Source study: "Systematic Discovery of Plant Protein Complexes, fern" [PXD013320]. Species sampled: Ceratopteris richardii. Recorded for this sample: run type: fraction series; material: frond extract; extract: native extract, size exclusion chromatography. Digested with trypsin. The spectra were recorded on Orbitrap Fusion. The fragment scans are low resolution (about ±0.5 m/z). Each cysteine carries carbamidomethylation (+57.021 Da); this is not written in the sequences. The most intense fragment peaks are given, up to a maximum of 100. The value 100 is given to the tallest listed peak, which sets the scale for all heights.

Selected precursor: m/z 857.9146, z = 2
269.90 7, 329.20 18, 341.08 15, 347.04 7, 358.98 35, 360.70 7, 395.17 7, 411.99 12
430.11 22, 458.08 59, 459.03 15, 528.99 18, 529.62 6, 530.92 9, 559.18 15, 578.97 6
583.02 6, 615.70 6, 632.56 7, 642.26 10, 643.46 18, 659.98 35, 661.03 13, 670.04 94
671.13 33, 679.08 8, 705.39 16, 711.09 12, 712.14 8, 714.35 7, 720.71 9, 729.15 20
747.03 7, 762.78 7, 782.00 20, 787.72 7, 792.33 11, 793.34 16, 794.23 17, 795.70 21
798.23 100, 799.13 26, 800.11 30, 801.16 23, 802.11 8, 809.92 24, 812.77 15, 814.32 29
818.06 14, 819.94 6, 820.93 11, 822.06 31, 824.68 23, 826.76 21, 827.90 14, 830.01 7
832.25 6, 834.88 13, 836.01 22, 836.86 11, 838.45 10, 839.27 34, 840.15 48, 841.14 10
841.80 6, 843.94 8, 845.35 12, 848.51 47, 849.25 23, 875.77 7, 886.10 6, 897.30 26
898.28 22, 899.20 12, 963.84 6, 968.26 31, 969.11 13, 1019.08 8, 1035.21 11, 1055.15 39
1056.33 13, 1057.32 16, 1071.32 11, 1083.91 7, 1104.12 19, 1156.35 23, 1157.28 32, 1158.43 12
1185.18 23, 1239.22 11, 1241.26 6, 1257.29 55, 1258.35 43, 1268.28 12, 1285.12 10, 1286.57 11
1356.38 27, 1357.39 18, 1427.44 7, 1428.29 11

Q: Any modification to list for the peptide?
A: Yes. To be listed: acetylation on the N-terminus.

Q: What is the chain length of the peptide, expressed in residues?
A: Number of residues: 17.

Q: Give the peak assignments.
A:
y3: 329.20
y4: 458.08
y6: 670.04
y7: 798.23
y8: 897.30
y9: 968.26
y10: 1055.15
y11: 1156.35
y13: 1356.38
y14: 1427.44
y14++: 714.35
y16++: 793.34
b4: 358.98
b5: 430.11
b6: 559.18
b7: 659.98
b8: 747.03
b9: 818.06
b13: 1257.29
b3-H2O: 269.90
b5-H2O: 411.99
b8-H2O: 729.15
b9-H2O: 800.11
b13-H2O: 1239.22
a6: 530.92
precursor-H2O++: 848.51
y4 M+1: 459.03
b7 M+1: 661.03
y6 M+1: 671.13
y7 M+1: 799.13
y9 M+1: 969.11
y10 M+1: 1056.33
b13 M+1: 1258.35
y13 M+1: 1357.39

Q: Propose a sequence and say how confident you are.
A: [+42.0106]-SASAAETSAVKPDEGPR [99%]

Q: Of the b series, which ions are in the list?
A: b4, b5, b6, b7, b8, b9 and b13.

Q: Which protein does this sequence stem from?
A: glucose-6-phosphate 1-epimerase (KP509_04G054600, A0A8T2V0H3), residues 2 to 18.